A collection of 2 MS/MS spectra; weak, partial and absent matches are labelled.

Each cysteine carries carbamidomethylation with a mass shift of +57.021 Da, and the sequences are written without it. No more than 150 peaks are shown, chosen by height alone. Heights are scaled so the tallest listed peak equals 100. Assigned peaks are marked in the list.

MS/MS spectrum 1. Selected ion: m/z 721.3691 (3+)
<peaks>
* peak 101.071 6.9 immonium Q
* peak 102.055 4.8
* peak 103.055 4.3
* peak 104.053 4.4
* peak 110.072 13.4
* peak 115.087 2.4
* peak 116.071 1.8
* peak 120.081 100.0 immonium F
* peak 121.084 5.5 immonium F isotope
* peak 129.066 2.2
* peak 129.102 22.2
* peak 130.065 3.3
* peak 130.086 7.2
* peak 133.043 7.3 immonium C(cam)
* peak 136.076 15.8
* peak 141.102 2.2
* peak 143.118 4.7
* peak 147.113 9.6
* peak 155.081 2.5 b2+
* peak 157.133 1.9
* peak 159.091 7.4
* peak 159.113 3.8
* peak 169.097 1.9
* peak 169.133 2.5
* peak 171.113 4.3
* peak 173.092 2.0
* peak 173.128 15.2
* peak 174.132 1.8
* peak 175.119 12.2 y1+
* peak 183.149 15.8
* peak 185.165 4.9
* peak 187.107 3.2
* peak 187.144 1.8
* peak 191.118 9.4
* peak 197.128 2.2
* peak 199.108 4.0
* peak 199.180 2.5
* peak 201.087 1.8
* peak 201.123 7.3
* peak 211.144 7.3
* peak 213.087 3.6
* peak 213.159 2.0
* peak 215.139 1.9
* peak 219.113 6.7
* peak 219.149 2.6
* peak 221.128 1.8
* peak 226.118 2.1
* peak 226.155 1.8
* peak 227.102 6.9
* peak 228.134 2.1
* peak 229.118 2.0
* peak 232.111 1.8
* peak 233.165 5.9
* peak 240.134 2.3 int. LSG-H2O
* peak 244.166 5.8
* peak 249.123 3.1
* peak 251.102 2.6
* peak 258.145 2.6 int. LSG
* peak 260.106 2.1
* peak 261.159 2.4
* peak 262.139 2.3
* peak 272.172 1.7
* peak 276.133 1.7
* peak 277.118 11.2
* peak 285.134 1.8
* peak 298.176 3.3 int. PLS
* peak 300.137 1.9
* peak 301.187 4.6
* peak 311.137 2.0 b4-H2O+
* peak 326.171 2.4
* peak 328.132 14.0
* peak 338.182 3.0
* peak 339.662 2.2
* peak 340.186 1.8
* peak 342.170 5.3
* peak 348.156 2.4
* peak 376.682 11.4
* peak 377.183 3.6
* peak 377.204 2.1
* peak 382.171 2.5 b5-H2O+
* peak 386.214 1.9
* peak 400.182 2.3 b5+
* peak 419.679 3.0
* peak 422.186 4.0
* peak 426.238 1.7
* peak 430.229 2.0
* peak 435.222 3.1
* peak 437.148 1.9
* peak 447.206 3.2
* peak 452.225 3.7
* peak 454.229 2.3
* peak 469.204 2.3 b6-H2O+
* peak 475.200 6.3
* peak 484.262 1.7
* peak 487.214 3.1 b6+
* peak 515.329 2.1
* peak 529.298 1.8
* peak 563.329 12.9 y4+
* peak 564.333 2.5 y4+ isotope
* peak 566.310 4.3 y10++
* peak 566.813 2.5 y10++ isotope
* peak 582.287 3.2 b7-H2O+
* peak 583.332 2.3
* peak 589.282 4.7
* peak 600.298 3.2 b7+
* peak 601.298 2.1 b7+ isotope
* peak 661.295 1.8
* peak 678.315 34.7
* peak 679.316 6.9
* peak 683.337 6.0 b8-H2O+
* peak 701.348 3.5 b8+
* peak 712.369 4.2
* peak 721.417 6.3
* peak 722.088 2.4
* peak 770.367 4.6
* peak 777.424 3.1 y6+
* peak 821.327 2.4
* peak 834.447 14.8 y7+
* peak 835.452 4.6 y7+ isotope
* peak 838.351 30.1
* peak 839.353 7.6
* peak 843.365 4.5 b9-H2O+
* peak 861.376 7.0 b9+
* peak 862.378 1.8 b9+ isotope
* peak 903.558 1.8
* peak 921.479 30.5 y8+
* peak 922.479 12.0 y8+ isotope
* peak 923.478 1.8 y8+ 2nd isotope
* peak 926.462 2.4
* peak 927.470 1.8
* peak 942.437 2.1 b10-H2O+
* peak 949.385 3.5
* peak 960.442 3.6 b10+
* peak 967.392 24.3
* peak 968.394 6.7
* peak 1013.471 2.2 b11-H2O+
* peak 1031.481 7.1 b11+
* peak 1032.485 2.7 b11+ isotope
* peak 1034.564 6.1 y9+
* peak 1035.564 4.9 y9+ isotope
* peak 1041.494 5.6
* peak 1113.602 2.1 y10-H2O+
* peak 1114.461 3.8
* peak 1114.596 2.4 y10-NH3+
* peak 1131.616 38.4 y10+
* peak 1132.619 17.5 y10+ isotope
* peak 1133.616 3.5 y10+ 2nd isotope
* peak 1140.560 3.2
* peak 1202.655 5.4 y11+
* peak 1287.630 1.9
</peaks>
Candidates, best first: {"PGSSASLTCVAPLSGVDFQLR": 0.99}
Formula: C93H152N26O31S; Bond coverage: 14 of 20; Observed mass: 2161.085 Da

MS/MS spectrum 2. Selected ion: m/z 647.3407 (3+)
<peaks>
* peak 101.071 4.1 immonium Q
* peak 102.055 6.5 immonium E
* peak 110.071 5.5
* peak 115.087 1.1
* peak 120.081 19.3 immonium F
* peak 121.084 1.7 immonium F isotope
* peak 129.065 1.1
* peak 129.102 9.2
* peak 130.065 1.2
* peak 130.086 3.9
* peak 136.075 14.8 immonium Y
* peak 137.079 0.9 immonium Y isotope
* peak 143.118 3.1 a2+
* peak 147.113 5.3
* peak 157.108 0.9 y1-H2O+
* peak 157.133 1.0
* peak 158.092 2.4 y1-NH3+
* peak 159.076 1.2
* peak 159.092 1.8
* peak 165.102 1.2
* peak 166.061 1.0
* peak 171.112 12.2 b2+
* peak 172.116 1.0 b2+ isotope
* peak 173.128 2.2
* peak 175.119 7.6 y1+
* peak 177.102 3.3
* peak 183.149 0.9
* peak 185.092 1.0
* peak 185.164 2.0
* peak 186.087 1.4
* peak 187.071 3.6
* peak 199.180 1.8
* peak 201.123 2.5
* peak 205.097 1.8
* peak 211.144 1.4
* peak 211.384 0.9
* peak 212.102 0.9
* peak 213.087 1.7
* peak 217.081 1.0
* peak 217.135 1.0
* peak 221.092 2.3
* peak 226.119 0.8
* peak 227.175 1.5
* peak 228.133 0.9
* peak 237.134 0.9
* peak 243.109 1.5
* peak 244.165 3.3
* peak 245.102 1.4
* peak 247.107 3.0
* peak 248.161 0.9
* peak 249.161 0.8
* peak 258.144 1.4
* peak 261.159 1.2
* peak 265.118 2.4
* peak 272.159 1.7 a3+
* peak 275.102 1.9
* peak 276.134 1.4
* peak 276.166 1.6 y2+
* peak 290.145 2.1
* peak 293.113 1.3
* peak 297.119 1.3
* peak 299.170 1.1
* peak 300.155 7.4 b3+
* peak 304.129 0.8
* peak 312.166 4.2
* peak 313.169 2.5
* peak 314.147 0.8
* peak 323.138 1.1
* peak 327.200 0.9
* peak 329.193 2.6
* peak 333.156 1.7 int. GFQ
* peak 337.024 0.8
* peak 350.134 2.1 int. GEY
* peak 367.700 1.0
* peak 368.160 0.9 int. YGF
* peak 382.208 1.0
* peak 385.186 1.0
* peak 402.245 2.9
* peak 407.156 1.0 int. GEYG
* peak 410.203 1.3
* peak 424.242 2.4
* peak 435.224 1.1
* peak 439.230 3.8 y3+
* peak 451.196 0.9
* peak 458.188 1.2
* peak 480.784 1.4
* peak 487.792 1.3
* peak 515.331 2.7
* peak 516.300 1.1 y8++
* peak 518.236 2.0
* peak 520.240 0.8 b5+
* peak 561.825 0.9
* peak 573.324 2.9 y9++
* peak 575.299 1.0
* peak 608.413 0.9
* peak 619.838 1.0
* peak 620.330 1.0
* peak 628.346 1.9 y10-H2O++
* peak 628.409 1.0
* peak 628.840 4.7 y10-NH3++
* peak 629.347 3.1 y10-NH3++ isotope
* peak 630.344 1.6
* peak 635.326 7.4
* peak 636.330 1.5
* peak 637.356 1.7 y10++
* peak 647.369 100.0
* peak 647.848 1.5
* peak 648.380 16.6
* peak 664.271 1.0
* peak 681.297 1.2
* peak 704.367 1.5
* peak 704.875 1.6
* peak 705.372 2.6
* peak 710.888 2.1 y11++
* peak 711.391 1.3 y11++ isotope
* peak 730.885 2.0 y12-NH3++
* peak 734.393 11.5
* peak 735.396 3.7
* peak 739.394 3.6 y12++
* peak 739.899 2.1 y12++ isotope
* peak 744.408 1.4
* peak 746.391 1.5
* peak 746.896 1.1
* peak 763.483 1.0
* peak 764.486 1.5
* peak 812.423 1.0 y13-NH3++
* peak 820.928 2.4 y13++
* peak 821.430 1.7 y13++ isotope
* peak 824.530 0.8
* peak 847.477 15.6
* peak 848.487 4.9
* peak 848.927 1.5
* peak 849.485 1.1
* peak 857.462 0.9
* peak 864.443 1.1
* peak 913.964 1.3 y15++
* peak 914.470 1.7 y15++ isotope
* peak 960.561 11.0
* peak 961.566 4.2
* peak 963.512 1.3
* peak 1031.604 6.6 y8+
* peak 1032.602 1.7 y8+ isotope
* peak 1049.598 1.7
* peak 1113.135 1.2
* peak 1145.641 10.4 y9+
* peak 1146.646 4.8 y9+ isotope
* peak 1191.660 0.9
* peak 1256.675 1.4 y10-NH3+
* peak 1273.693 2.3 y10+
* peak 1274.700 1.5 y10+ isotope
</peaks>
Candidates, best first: {"LGEYGFQNE(-h2o)LIVRYTR": 0.80, "other": 0.20}
Observed mass: 1939.000 Da

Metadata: Proteins were digested with trypsin. Data were collected on Q Exactive HF-X.